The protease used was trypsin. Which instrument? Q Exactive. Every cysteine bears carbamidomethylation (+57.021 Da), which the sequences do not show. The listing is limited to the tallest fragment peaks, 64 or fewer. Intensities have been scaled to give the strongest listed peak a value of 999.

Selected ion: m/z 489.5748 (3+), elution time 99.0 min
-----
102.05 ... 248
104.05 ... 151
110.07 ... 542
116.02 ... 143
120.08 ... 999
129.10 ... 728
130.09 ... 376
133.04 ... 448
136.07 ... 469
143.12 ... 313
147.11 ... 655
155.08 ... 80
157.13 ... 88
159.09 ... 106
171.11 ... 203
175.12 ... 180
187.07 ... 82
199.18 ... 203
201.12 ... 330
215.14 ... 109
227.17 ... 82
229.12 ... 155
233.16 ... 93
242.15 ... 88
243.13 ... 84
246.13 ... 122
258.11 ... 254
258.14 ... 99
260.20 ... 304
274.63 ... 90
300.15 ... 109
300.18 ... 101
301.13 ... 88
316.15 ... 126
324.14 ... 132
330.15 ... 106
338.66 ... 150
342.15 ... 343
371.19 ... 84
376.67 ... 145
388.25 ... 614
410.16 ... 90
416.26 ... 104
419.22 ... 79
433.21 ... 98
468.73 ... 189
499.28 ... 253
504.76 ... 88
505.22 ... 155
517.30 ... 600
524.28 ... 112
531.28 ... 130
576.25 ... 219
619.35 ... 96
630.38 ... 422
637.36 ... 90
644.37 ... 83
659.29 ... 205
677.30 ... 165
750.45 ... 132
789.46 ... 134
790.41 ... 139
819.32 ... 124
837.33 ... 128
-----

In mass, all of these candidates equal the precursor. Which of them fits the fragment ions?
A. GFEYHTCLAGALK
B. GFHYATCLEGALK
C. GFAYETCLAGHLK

Candidate B, GFHYATCLEGALK.

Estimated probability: 0.99
Labelled peaks:
- 102.05: imm(E)
- 110.07: imm(H)
- 120.08: imm(F)
- 129.10: y1-H2O
- 130.09: y1-NH3
- 133.04: imm(C(cam))
- 136.07: imm(Y)
- 147.11: y1
- 187.07: EG internal
- 215.14: LE-CO internal
- 242.15: GAL internal
- 243.13: LE internal
- 258.11: EGA internal
- 260.20: y2
- 300.15: LEG internal
- 301.13: HY internal
- 324.14: b3-H2O
- 330.15: b6-H2O++
- 342.15: b3
- 371.19: LEGA internal
- 388.25: y4
- 410.16: b7-H2O++
- 499.28: y5-H2O
- 505.22: b4
- 517.30: y5
- 576.25: b5
- 630.38: y6
- 659.29: b6-H2O
- 677.30: b6
- 790.41: y7
- 819.32: b7-H2O
- 837.33: b7